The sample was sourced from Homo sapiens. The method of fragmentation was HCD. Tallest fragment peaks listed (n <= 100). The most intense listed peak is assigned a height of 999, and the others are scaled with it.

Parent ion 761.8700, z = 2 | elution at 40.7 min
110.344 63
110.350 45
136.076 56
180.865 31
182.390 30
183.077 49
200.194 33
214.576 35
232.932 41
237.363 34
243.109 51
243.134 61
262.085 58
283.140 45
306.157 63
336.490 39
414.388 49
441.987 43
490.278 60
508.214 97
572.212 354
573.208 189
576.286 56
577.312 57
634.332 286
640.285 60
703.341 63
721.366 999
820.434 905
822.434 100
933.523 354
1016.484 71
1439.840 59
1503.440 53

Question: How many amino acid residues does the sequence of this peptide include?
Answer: Residue count: 15.

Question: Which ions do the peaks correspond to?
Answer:
183.077 b2-18
243.109 int. GAN
262.085 int. NM(+15.99)
306.157 y2
490.278 y4
572.212 b6-18
573.208 b6-17
577.312 y5
634.332 y6
721.366 y7
820.434 y8
933.523 y9

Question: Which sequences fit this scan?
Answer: EAGANM(+15.99)IVSGSAIMR
Confidence in the match: 99%

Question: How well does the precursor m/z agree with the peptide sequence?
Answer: Expected m/z 761.8713; deviation -1.6 ppm.

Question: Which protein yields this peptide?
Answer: Ribulose-phosphate 3-epimerase (RPE, Q96AT9), residues 188 to 202.

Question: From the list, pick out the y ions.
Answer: y2, y4, y5, y6, y7, y8 and y9.

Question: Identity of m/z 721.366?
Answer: Peak at m/z 721.366, assigned y7: the last 7 residues (SGSAIMR), charge 1+.